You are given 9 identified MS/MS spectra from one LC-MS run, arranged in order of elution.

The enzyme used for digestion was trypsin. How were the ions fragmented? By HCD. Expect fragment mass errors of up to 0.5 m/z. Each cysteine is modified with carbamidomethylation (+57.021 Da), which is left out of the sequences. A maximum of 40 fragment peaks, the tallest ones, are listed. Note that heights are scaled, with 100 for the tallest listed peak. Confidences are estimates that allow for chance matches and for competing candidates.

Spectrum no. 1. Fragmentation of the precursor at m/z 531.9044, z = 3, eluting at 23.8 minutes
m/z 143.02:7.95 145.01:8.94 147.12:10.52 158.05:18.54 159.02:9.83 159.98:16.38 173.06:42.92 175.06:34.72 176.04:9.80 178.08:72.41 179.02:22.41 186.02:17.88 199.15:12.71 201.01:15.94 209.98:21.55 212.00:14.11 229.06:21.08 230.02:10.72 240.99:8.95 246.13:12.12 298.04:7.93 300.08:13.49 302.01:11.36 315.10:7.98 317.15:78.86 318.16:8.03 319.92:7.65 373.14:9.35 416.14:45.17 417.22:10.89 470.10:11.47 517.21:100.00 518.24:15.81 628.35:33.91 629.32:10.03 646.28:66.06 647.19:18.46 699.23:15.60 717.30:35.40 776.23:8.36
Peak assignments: 145.01 = a2; 158.05 = y1-NH3; 173.06 = b2; 175.06 = y1; 212.00 = b3-H2O; 229.06 = y2-NH3; 246.13 = y2; 300.08 = y3-NH3; 317.15 = y3; 416.14 = y4; 417.22 = y4 isotope; 470.10 = b5-NH3; 517.21 = y5; 518.24 = y5 isotope; 646.28 = y6; 647.19 = y6 isotope; 717.30 = y7; 776.23 = b8
Best candidate: GDGQESSDTAETVAAR - 99%
Precursor error: -0.0 ppm
Share of listed intensity explained: 61%

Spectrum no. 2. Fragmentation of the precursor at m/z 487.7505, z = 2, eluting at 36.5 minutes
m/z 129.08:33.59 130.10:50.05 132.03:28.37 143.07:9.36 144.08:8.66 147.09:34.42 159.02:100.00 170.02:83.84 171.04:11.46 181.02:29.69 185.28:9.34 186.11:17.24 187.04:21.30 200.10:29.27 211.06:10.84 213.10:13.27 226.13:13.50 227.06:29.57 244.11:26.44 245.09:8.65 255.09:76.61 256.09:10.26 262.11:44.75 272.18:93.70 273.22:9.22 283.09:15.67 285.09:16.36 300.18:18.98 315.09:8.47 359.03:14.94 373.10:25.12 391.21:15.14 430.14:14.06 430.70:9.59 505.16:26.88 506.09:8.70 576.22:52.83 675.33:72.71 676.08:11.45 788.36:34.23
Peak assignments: 129.08 = y1-H2O; 130.10 = y1-NH3; 147.09 = y1; 244.11 = y2-H2O or y4-H2O^2; 262.11 = y2; 272.18 = a2; 300.18 = b2; 391.21 = y3; 505.16 = y4; 506.09 = y4 isotope; 576.22 = y5; 675.33 = y6; 788.36 = y7
Best candidate: WLVANEDK - 99%
Precursor error: -0.5 ppm
Share of listed intensity explained: 45%

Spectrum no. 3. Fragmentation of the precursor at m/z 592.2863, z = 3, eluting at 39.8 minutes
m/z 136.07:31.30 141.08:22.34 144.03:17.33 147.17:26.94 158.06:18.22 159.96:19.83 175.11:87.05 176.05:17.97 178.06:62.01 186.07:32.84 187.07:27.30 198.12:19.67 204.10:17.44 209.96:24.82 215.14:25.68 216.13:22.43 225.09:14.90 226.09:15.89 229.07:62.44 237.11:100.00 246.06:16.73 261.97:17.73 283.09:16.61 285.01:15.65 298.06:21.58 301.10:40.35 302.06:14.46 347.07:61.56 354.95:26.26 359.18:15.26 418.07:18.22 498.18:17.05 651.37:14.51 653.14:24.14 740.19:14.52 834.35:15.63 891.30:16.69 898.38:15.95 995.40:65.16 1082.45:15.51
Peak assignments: 136.07 = Imm-Y; 147.17 = y1; 229.07 = y4^2 or y2-NH3; 237.11 = a2; 246.06 = y2; 498.18 = y9^2; 651.37 = y6; 898.38 = y8; 995.40 = y9; 1082.45 = y10
Best candidate: TYLDVTSPSCGHNPVK - 98%
Precursor error: +0.8 ppm
Share of listed intensity explained: 32%

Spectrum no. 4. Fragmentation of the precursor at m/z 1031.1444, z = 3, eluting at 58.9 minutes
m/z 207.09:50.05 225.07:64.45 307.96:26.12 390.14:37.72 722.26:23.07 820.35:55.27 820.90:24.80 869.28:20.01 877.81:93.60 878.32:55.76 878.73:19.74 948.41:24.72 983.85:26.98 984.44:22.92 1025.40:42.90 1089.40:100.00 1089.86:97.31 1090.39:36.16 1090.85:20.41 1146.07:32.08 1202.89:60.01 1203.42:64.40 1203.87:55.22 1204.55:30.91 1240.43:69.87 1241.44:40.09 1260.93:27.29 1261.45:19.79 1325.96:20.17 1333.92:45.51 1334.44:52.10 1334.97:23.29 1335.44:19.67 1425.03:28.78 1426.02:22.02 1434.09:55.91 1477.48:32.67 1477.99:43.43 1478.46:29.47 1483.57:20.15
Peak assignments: 207.09 = b2-H2O; 225.07 = b2; 307.96 = b3-H2O; 390.14 = y3; 722.26 = y6; 820.35 = y13^2; 877.81 = y14^2; 948.41 = y8; 983.85 = y16^2; 1025.40 = precursor-H2O^3; 1089.40 = y18^2; 1146.07 = y19^2; 1203.42 = y20^2; 1240.43 = y10; 1241.44 = y10 isotope; 1260.93 = y21^2; 1334.44 = y22^2; 1425.03 = y24-H2O^2; 1434.09 = y24^2; 1477.99 = y25^2; 1483.57 = y12
Best candidate: HSTVFDNLPNPDDRKDYELLCGDNTR - 99%
Precursor error: +0.4 ppm
Share of listed intensity explained: 60%

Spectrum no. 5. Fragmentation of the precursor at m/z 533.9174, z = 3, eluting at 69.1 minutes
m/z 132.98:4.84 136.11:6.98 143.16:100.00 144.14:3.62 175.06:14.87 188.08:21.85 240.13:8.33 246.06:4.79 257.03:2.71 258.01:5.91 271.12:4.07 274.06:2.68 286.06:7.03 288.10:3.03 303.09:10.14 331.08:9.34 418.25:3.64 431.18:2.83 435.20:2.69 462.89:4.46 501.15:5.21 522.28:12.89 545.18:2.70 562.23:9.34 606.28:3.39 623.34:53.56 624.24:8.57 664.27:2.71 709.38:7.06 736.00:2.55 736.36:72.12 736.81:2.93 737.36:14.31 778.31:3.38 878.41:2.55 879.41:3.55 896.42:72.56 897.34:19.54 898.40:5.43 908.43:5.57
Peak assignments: 136.11 = Imm-Y; 175.06 = y1; 271.12 = y2-NH3; 288.10 = y2; 431.18 = y3-NH3; 501.15 = b4; 545.18 = y4-NH3; 562.23 = y4; 623.34 = y9^2; 664.27 = b5; 709.38 = y5; 778.31 = b6
Best candidate: HSEFYNLFNCLR - 90%
Precursor error: +0.2 ppm
Share of listed intensity explained: 22%

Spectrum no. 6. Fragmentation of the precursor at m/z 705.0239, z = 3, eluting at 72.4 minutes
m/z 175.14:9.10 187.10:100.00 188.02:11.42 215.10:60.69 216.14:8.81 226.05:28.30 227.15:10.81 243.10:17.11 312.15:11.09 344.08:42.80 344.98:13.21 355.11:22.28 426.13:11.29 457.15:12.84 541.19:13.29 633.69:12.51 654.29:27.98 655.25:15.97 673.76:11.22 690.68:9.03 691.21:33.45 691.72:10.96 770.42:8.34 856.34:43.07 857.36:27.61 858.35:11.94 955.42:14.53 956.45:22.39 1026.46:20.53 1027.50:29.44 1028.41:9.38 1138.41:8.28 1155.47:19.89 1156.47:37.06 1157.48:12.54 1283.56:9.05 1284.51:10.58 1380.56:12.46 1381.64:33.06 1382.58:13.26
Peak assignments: 175.14 = y1; 187.10 = a2; 215.10 = b2; 312.15 = y2; 344.08 = b3; 457.15 = b4; 541.19 = y4; 654.29 = y5; 691.21 = y12^2; 856.34 = y7; 857.36 = y7 isotope; 955.42 = y8; 1026.46 = y9; 1155.47 = y10; 1283.56 = y11; 1380.56 = y12
Best candidate: DVELLYPQEAVSDLTQHR - 99%
Precursor error: +0.5 ppm
Share of listed intensity explained: 55%

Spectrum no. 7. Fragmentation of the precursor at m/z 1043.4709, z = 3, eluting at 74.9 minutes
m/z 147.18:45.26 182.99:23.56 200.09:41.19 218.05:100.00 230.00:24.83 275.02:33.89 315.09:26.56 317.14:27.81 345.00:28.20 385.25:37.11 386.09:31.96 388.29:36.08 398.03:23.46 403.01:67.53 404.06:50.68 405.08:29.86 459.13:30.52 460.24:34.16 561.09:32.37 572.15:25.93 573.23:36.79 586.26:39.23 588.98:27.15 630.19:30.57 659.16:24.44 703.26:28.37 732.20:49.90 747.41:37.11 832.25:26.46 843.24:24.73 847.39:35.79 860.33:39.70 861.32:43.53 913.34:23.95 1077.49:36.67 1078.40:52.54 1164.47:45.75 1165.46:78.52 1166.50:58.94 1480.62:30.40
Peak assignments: 147.18 = y1; 200.09 = y2-H2O; 218.05 = y2; 230.00 = y5^2; 275.02 = b2; 317.14 = y3; 388.29 = y4; 403.01 = b3; 459.13 = y5; 572.15 = y6 or b4-NH3; 588.98 = b4; 659.16 = b5-NH3; 732.20 = y7; 747.41 = b6; 832.25 = a7; 843.24 = b7-NH3; 847.39 = y8; 860.33 = b7; 1077.49 = y10; 1164.47 = y11
Best candidate: CNQWSALSGGILTCTGEESTEDCIAAVAK - 99%
Precursor error: +0.4 ppm
Share of listed intensity explained: 51%

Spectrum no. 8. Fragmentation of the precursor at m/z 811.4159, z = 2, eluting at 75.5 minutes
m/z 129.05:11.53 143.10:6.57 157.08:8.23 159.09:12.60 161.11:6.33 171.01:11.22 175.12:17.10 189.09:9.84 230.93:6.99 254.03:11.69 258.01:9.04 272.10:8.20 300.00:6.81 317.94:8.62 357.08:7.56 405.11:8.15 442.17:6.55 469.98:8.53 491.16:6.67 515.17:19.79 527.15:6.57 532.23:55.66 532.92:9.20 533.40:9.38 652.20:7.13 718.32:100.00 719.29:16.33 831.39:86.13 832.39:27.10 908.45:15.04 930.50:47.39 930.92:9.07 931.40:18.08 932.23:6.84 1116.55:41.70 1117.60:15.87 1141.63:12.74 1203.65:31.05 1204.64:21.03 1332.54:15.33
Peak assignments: 157.08 = y1-H2O; 159.09 = Imm-W; 161.11 = a2; 171.01 = b2-H2O; 175.12 = y1; 189.09 = b2; 272.10 = b3-H2O; 515.17 = y4-NH3; 532.23 = y4; 718.32 = y6; 719.29 = y6 isotope; 831.39 = y7; 832.39 = y7 isotope; 930.50 = y8; 1116.55 = y9; 1117.60 = y9 isotope; 1203.65 = y10; 1204.64 = y10 isotope; 1332.54 = y11
Best candidate: TSTESWVLGEPFLR - 99%
Precursor error: +1.5 ppm
Share of listed intensity explained: 74%

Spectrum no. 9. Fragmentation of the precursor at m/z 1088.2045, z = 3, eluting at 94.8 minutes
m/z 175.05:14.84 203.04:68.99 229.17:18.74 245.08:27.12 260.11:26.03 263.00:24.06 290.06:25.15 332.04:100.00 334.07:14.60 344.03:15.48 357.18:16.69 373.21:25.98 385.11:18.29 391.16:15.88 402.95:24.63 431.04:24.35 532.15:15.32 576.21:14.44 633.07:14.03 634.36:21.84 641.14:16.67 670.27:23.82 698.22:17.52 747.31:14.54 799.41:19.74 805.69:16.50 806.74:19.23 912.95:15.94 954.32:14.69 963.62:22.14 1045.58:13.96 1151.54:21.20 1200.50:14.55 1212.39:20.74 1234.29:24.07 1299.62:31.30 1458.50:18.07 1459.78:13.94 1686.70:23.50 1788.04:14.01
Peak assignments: 175.05 = a2; 203.04 = b2; 260.11 = y2; 332.04 = b3; 373.21 = y3; 431.04 = b4; 576.21 = b5-H2O or y9^2; 634.36 = y5; 747.31 = y6; 1151.54 = y9; 1234.29 = y22-H2O^2; 1299.62 = y23^2; 1458.50 = y12; 1686.70 = y14; 1788.04 = y15
Best candidate: SDEVYALGAFDGLHTVEGSYYLQICTLLK - 90%
Precursor error: +0.4 ppm
Share of listed intensity explained: 49%